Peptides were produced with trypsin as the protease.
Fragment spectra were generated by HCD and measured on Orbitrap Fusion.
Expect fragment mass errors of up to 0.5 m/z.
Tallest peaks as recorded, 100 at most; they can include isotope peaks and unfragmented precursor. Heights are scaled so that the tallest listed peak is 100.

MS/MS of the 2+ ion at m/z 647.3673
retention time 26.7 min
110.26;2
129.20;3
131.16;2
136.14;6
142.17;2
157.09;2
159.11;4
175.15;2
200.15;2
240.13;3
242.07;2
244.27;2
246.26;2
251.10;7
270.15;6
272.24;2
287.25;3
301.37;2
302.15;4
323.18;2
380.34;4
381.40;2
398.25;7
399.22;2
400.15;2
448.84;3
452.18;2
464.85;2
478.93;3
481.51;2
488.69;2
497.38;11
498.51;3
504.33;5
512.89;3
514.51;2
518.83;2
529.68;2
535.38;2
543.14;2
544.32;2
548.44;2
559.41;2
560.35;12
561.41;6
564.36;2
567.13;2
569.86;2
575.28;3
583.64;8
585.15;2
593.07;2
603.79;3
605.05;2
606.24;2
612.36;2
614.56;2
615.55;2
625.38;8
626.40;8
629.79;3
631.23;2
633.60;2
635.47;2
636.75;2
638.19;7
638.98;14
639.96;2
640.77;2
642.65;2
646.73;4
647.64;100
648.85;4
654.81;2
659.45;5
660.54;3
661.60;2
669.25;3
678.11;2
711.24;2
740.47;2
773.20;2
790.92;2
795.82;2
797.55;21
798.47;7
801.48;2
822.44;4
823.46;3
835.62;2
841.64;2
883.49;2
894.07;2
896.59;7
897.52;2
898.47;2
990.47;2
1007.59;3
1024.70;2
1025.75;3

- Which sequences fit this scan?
  [+27.9949]-LQQVGDKPRPK (85%)

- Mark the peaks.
  244.27 y2+
497.38 y4+
625.38 y5+
740.47 y6+
797.55 y7+
896.59 y8+
448.84 y8++
1024.70 y9+
512.89 y9++
142.17 b1+
270.15 b2+
398.25 b3+
129.20 y1-H2O+
1007.59 y9-NH3+
380.34 b3-H2O+
638.19 prec-H2O++
399.22 b3+ isotope
498.51 y4+ isotope
798.47 y7+ isotope
897.52 y8+ isotope

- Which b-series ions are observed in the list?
  b1, b2 and b3.

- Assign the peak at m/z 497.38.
  Ion: y4+. m/z: 497.38. Corresponds to the last 4 residues (PRPK), charge 1+.

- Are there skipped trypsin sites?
  No site was missed.

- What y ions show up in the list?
  y2, y4, y5, y6, y7, y8 and y9.